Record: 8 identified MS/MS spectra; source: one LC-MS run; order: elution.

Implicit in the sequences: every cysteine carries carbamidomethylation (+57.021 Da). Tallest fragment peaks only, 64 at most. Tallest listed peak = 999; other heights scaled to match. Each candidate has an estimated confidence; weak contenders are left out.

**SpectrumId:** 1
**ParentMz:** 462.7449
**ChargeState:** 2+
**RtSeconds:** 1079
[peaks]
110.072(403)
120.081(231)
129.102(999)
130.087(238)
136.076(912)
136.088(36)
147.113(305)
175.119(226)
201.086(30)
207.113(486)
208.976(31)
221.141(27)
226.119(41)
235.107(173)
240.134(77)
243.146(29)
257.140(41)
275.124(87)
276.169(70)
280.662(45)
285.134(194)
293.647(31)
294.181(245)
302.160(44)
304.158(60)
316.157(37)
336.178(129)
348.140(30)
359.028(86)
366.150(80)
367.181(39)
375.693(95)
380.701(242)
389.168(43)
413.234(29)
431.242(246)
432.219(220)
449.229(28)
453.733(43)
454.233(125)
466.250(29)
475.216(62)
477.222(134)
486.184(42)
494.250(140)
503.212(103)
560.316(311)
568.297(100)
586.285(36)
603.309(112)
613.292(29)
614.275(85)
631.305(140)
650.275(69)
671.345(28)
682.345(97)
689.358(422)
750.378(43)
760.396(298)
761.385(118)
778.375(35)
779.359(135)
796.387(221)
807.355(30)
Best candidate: KNNHHFK [0.99]
Peaks accounted for: imm H 110.07 | imm F 120.08 | y1-H2O 129.10 | y1-NH3 130.09 | y1 147.11 | b2-NH3 226.12 | b2 243.15 | y2-H2O 276.17 | y2 294.18 | b5^2 316.16 | internal-NNH 366.15 | internal-NHH 389.17 | y3 431.24 | precursor-H2O^2 453.73 | precursor-NH3^2 454.23 | a4 466.25 | b4-NH3 477.22 | b4 494.25 | internal-NNHH 503.21 | y4 568.30 | a5 603.31 | b5-H2O 613.29 | b5-NH3 614.28 | b5 631.31 | y5 682.35 | a6 750.38 | b6 778.38 | y6-NH3 779.36 | y6 796.39
Further peaks fit a co-eluting peptide: YAEKQER (2+), giving y1 175.12 | b2 235.11 | y3 432.22 | y4 560.32 | y5 689.36 | y6 760.40

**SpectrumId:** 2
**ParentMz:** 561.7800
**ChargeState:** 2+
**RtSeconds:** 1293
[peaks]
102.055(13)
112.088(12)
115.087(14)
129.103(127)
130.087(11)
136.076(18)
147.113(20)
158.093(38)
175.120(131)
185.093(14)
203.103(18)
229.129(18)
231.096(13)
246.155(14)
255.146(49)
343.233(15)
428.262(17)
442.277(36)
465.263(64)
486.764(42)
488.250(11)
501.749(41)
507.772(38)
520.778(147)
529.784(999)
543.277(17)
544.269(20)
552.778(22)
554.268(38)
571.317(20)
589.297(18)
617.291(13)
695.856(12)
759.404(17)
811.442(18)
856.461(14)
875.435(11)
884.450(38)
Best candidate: ETTREM(ox)IAR [0.90]
Peaks accounted for: a1 102.06 | imm R-NH3 112.09 | y1-NH3 158.09 | y1 175.12 | a2 203.10 | y2-NH3 229.13 | b2 231.10 | y2 246.16 | y4-CH4SO 442.28 | b4 488.25 | precursor-CH4SO^2 529.78 | precursor-H2O^2 552.78 | a5 589.30 | b5 617.29 | y7-NH3 875.44 | b8-CH4SO 884.45

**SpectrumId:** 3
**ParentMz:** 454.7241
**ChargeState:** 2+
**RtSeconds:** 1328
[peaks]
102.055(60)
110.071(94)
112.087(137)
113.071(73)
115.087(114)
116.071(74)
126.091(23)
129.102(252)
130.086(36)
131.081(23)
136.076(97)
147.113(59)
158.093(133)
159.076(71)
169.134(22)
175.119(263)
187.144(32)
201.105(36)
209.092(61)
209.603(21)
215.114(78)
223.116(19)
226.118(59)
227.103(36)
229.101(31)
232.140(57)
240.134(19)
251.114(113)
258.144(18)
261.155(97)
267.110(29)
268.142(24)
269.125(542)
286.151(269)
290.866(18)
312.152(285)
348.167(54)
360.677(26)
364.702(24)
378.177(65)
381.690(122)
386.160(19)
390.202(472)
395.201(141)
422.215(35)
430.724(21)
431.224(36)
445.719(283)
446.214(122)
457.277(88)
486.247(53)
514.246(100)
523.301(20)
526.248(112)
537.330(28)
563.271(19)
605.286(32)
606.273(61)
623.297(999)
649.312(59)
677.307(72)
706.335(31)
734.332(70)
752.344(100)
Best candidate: ERPMYGR [0.99]
Peaks accounted for: a1 102.06 | imm R-NH3 112.09 | imm Y 136.08 | y1-NH3 158.09 | y1 175.12 | internal-PM-CO 201.11 | y2-NH3 215.11 | internal-PM 229.10 | y2 232.14 | b2-H2O 268.14 | b2-NH3 269.13 | b2 286.15 | y5^2 312.15 | y3-NH3 378.18 | y6-NH3^2 381.69 | y6^2 390.20 | y3 395.20 | precursor-H2O^2 445.72 | precursor-NH3^2 446.21 | a4 486.25 | b4 514.25 | y4 526.25 | y5-NH3 606.27 | y5 623.30 | a5 649.31 | b5 677.31 | a6 706.34 | b6 734.33

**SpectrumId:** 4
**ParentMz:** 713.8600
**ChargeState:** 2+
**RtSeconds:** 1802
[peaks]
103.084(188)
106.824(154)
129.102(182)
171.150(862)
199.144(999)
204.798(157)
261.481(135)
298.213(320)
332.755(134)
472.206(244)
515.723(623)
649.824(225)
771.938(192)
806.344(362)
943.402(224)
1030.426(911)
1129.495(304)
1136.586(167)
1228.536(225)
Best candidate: VVVVSHDENLCR [0.90]
Peaks accounted for: a2 171.15 | b2 199.14 | b3 298.21 | y7^2 472.21 | y8^2 515.72 | y6 806.34 | y7 943.40 | y8 1030.43 | y9 1129.50

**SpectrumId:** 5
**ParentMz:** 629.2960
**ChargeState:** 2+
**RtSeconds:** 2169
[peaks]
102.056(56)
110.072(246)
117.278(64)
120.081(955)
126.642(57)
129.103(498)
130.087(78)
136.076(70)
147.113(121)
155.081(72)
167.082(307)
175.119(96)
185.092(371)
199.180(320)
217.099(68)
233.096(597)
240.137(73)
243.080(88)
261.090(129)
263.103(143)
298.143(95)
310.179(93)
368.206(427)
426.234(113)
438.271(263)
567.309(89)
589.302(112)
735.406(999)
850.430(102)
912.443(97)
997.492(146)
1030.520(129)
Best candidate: EMFDPAEKYK [0.99]
Peaks accounted for: a1 102.06 | imm F 120.08 | y1-H2O 129.10 | y1-NH3 130.09 | imm Y 136.08 | y1 147.11 | a2 233.10 | b2-H2O 243.08 | b2 261.09 | internal-FD 263.10 | y2 310.18 | y6^2 368.21 | internal-PAEK 426.23 | y3 438.27 | y4 567.31 | internal-PAEKY 589.30 | y6 735.41 | y7 850.43 | y8 997.49

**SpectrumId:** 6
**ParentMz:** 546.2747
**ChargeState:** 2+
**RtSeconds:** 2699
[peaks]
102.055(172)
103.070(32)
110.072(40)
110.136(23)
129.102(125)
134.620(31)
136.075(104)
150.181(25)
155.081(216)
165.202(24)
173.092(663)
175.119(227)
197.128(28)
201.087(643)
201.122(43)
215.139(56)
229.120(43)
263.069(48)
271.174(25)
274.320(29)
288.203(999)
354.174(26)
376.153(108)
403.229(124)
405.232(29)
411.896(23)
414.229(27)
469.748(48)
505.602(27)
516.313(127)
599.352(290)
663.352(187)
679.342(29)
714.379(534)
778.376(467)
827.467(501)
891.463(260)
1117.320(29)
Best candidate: AEIDM(ox)LDIR [0.99]
Peaks accounted for: imm E 102.06 | a2 173.09 | y1 175.12 | b2 201.09 | internal-ID-CO 201.12 | internal-ID 229.12 | internal-DM(ox) 263.07 | y2-NH3 271.17 | y2 288.20 | internal-IDM(ox) 376.15 | y3 403.23 | y4 516.31 | y5-CH4SO 599.35 | y5 663.35 | y6-CH4SO 714.38 | y6 778.38 | y7-CH4SO 827.47 | y7 891.46

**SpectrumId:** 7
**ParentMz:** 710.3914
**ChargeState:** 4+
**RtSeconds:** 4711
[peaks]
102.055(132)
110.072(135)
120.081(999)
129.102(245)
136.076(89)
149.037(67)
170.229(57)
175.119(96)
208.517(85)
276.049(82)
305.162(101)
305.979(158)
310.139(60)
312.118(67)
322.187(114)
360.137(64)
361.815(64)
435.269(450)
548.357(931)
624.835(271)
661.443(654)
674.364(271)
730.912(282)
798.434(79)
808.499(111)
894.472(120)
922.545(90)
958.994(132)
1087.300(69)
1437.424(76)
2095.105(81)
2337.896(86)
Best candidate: DDGKIGIVELAHVLPTEENFLLLFR [0.99]
Peaks accounted for: imm E 102.06 | imm H 110.07 | imm F 120.08 | y1 175.12 | y2-NH3 305.16 | y2 322.19 | internal-TEE 360.14 | y3 435.27 | y4 548.36 | b12^2 624.84 | y5 661.44 | b13^2 674.36 | b14^2 730.91 | b8 798.43 | y6 808.50 | b17^2 894.47 | y7 922.55 | b18^2 958.99

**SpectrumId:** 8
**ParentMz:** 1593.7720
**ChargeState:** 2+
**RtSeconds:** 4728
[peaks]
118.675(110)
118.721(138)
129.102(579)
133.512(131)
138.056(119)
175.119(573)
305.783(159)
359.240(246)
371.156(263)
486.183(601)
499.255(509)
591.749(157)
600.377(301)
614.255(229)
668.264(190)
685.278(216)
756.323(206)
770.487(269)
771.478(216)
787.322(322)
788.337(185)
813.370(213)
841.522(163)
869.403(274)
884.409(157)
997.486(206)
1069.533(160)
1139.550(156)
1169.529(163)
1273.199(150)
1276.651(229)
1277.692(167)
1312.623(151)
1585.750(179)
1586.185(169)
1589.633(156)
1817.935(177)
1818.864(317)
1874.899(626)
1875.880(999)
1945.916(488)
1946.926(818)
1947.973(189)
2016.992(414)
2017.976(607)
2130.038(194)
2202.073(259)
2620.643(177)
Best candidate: (ac)-MKPSGEDQAALAAGPWEECFQAAVQLALR [0.90]
Peaks accounted for: y1 175.12 | y3 359.24 | internal-PSGE 371.16 | internal-PSGED 486.18 | y5 600.38 | y7 770.49 | b7 787.32 | y8 841.52 | b13 1312.62 | y15 1817.94 | y16 1874.90 | y18 2016.99 | y19 2130.04

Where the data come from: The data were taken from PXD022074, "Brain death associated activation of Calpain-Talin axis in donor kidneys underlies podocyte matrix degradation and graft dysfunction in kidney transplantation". Material from Homo sapiens was analysed. Sample conditions: run type: fraction series; material: kidney cortex biopsy, pooled; fraction: gel slice 17. The proteins underwent trypsin digestion. Instrument: Q Exactive HF.